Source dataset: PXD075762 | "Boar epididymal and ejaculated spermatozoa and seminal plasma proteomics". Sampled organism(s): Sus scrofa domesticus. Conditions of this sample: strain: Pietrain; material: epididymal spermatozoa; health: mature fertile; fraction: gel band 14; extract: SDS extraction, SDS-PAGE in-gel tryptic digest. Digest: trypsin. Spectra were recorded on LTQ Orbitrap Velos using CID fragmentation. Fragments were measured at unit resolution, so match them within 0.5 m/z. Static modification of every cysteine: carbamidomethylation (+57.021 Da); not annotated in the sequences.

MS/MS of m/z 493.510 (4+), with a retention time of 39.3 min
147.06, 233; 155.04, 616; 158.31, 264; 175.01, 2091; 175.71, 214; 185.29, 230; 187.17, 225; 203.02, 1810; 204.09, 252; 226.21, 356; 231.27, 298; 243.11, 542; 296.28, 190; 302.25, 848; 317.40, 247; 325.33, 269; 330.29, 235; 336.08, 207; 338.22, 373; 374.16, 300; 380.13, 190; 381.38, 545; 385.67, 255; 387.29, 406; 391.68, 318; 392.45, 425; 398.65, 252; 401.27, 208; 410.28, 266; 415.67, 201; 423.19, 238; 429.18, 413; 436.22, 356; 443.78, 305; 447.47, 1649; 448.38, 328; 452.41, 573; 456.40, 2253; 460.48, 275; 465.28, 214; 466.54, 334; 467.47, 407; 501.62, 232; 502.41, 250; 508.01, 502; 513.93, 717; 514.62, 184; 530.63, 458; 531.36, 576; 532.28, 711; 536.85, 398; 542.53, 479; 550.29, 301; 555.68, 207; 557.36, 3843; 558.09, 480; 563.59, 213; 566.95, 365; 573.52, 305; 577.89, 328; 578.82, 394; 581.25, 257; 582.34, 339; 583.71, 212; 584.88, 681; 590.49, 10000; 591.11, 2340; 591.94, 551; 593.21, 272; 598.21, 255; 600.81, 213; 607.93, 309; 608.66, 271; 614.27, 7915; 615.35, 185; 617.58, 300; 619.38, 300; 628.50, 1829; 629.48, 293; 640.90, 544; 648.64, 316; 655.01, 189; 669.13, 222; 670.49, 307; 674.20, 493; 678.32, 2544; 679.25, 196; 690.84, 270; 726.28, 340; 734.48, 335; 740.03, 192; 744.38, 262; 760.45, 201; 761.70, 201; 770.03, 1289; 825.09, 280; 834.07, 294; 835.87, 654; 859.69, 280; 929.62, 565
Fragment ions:
175.01 y1
532.28 y4
456.40 y7++
628.50 y10++
678.32 y11++
770.03 y13++
557.36 y14+++
590.49 y15+++
614.27 y16+++
203.02 b2
302.25 b3
Peptide call: MAVMALVTKDEHLNKDR [confident]
Molecular formula: C83H143N25O26S2
Calculated mass: 1970.0078 Da
Matched intensity: 52%
Bond coverage: 9 of 16
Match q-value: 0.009
Measured neutral mass: 1970.011 Da